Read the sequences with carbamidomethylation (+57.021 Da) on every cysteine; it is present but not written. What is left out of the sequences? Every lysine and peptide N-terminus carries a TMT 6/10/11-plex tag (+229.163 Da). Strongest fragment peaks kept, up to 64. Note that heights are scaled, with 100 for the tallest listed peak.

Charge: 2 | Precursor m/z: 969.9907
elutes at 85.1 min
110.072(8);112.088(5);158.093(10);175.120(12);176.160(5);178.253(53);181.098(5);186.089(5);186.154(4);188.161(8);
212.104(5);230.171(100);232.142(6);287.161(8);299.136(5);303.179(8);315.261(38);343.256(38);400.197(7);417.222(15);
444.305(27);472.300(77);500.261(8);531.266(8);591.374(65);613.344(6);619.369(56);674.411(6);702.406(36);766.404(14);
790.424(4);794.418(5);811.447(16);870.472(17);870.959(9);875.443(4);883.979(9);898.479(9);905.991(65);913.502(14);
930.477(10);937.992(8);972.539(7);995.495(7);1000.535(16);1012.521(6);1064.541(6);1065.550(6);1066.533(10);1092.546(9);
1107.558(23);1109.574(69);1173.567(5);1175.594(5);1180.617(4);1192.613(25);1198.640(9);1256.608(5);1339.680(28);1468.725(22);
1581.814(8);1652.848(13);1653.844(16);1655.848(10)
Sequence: LEFM(ox)PNSPTLM(ox)NAGR
Confidence in the match: high
PTMs: oxidation on M4 and oxidation on M11
Calculated monoisotopic mass: 1937.9542 Da
Precursor error: +6.5 ppm
Share of listed intensity explained: 63%
Bond coverage: 9 of 14
Measured neutral mass: 1937.967 Da
What each peak is:
110.072(8) n/a;112.088(5) imm. R-NH3;158.093(10) y1-NH3;175.120(12) y1;176.160(5) n/a;178.253(53) n/a;181.098(5) n/a;186.089(5) n/a;186.154(4) n/a;188.161(8) n/a;
212.104(5) n/a;230.171(100) whole tag;232.142(6) y2;287.161(8) n/a;299.136(5) PNS internal;303.179(8) y3;315.261(38) a1;343.256(38) b1;400.197(7) y4-NH3;417.222(15) y4;
444.305(27) a2;472.300(77) b2;500.261(8) y5-CH4SO;531.266(8) n/a;591.374(65) a3;613.344(6) y6-CH4SO;619.369(56) b3;674.411(6) n/a;702.406(36) b4-CH4SO;766.404(14) b4;
790.424(4) n/a;794.418(5) n/a;811.447(16) y8-CH4SO;870.472(17) n/a;870.959(9) n/a;875.443(4) y8;883.979(9) n/a;898.479(9) y9-CH4SO;905.991(65) n/a;913.502(14) b6-CH4SO;
930.477(10) n/a;937.992(8) prec-CH4SO^2;972.539(7) n/a;995.495(7) n/a;1000.535(16) b7-CH4SO;1012.521(6) y10-CH4SO;1064.541(6) b7;1065.550(6) b7 M+1;1066.533(10) n/a;1092.546(9) n/a;
1107.558(23) n/a;1109.574(69) y11-CH4SO;1173.567(5) y11;1175.594(5) n/a;1180.617(4) n/a;1192.613(25) n/a;1198.640(9) b9-CH4SO;1256.608(5) y12-CH4SO;1339.680(28) n/a;1468.725(22) n/a;
1581.814(8) n/a;1652.848(13) n/a;1653.844(16) n/a;1655.848(10) n/a

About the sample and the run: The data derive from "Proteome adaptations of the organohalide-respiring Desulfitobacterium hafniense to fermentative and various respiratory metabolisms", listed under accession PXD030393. The sample material stems from Desulfitobacterium hafniense DCB-2. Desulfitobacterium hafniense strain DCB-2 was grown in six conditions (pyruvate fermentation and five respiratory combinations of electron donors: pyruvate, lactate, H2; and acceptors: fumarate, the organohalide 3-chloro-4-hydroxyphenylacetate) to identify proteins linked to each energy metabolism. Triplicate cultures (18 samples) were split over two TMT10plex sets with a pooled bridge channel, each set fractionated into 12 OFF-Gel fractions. Sample conditions: strain: DCB-2; material: cells; extract: OFF-Gel peptide fraction; fraction: 07. Enzyme: trypsin. Tandem mass spectra were obtained on Orbitrap Fusion Lumos by means of HCD fragmentation.